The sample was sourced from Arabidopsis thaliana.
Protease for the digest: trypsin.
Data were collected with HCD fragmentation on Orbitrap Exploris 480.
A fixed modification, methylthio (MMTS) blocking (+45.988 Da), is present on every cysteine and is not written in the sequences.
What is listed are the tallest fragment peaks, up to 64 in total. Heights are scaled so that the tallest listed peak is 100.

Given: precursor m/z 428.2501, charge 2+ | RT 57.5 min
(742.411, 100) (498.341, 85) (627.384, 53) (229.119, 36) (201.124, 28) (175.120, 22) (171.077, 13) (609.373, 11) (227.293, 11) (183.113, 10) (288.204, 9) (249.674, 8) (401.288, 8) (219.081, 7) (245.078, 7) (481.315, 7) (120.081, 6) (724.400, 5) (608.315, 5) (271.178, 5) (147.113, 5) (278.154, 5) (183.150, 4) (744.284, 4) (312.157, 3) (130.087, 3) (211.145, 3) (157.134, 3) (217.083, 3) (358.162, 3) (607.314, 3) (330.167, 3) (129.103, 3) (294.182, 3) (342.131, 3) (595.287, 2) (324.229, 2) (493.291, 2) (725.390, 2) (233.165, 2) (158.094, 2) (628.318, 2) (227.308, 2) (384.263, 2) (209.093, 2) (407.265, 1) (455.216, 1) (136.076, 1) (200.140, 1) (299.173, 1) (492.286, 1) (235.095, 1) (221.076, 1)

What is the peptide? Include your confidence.
IDEPLLR
Chance of being right: 99%
Lower-ranked matches: nothing close

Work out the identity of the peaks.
{"742.411": "y6", "498.341": "y4", "627.384": "y5", "229.119": "b2", "201.124": "a2", "175.120": "y1", "609.373": "y5-H2O", "288.204": "y2", "249.674": "y4^2", "401.288": "y3", "245.078": "DE internal", "481.315": "y4-NH3", "724.400": "y6-H2O", "271.178": "y2-NH3", "183.150": "PL-CO internal", "211.145": "PL internal", "217.083": "DE-CO internal", "358.162": "b3", "330.167": "a3", "342.131": "DEP internal", "324.229": "PLL internal", "725.390": "y6-NH3", "158.094": "y1-NH3", "384.263": "y3-NH3", "455.216": "b4"}